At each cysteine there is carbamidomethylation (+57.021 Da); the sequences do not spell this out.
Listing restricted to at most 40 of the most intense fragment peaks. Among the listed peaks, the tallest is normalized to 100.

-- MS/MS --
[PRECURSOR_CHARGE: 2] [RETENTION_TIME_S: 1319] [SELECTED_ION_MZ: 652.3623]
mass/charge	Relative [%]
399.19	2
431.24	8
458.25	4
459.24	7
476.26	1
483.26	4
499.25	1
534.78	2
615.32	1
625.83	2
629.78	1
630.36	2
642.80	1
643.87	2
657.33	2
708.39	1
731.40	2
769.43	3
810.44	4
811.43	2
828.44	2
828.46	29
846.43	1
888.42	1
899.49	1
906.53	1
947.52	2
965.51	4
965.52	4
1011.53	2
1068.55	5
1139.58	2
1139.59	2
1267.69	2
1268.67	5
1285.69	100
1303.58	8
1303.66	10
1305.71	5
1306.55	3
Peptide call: QPLHPTLQNGAK (0.90)
Mods: none; Molecular formula: C57H94N18O17; Theoretical neutral mass: 1302.7044 Da; Mass error: +4.3 ppm; Backbone bonds with an ion: 5 of 11; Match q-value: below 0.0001; Protein: RHS repeat protein (D1632_16580, A0A3M7L7E0); Observed mass: 1302.710 Da; Residues whose order the peaks leave open: Q1-L3, L7-Q8, N9-K12
Fragment matches: [(458.25, "b8^2"), (459.24, "b4-NH3"), (476.26, "b4"), (483.26, "y9^2"), (534.78, "b10-H2O^2"), (630.36, "y6"), (657.33, "b6-NH3"), (731.40, "y7"), (769.43, "b7-H2O"), (810.44, "y8-H2O"), (811.43, "y8-NH3"), (828.46, "y8"), (947.52, "y9-H2O"), (965.52, "y9"), (1011.53, "b9-H2O"), (1068.55, "b10-H2O"), (1139.59, "b11-H2O")]

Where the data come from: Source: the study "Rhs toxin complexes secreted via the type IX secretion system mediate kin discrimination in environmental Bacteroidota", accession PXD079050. Source species: Chryseobacterium nematophagum. Experimental condition: material: culture supernatant (secreted proteins); genotype: wild type; time: overnight culture; extract: TCA precipitation. Protein cleavage by trypsin. Spectra were acquired on timsTOF HT.